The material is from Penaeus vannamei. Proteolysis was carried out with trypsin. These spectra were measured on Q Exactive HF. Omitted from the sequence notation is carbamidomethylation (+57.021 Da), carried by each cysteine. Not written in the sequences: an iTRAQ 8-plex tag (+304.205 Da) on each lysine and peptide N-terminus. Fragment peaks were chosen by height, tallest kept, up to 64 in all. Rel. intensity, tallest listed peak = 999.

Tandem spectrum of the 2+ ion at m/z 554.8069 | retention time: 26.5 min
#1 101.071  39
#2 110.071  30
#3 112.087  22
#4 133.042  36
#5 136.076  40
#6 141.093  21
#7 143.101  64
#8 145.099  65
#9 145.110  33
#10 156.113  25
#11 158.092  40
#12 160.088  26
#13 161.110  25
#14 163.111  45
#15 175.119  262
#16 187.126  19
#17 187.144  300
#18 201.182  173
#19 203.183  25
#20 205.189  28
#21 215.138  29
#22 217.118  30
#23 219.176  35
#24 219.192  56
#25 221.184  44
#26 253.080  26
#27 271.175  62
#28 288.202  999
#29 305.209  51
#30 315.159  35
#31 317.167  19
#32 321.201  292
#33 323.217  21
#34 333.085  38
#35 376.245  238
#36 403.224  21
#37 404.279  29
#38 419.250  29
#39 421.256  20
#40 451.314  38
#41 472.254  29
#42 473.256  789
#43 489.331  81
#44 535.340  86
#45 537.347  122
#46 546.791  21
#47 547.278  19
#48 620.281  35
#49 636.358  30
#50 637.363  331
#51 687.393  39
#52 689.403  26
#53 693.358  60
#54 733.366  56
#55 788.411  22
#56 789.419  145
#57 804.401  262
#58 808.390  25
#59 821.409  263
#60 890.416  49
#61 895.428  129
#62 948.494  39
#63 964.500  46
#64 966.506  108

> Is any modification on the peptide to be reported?
None to report.

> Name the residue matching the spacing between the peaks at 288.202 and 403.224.
Measured gap 115.022 versus residue mass 115.027: a match to aspartate (D).

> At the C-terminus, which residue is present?
It is arginine (R).

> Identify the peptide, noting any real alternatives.
AICGDIR
Match confidence: strong

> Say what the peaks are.
mz,ion
175.119,y1
288.202,y2
403.224,y3
620.281,y5
733.366,y6
376.245,b1
489.331,b2
821.409,b5
158.092,y1-NH3
271.175,y2-NH3
333.085,internal CGD
112.087,imm R-NH3
133.042,imm C(cam)
305.209,whole tag

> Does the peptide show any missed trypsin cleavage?
None present.

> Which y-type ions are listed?
y1, y2, y3, y5 and y6.